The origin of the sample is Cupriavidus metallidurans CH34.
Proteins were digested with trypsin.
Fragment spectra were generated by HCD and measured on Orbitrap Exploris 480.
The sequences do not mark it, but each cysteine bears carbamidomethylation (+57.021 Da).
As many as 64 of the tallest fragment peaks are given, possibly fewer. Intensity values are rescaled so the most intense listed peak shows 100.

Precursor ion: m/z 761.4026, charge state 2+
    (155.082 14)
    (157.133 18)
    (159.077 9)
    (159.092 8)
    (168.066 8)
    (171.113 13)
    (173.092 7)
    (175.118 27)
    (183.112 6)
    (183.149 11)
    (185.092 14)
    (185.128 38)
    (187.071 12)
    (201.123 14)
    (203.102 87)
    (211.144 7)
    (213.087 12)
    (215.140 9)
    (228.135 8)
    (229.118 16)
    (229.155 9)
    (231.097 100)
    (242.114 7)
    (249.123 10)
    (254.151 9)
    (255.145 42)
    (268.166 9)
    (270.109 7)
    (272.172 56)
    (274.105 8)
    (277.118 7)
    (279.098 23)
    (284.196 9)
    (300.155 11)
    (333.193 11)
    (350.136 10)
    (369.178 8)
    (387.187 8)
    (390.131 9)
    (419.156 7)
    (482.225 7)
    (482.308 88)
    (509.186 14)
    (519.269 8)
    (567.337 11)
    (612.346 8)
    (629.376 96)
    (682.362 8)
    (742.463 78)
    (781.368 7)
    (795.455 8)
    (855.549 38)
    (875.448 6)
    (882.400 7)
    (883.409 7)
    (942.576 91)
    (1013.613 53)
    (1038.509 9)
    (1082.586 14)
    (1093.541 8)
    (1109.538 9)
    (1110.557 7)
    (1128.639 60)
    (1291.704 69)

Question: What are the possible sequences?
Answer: TEYDASLLFPIPR
Certainty: 0.99
Also possible: none

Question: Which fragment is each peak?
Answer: 159.077 [internal AS], 175.118 [y1], 183.112 [internal SL-H2O], 183.149 [internal PI-CO], 187.071 [internal DA], 201.123 [internal SL], 203.102 [a2], 211.144 [internal PI], 213.087 [b2-H2O], 231.097 [b2], 255.145 [y2-NH3], 272.172 [y2], 274.105 [internal DAS], 279.098 [internal YD], 350.136 [internal YDA], 387.187 [internal DASL], 482.308 [y4], 509.186 [b4], 612.346 [y5-NH3], 629.376 [y5], 742.463 [y6], 855.549 [y7], 942.576 [y8], 1013.613 [y9], 1128.639 [y10], 1291.704 [y11]

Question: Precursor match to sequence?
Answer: The calculated m/z equals 761.4010; accordingly, the error equals +2.1 ppm.

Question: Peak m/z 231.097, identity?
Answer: It is b2 at m/z 231.097: the first 2 residues (TE), charge 1+.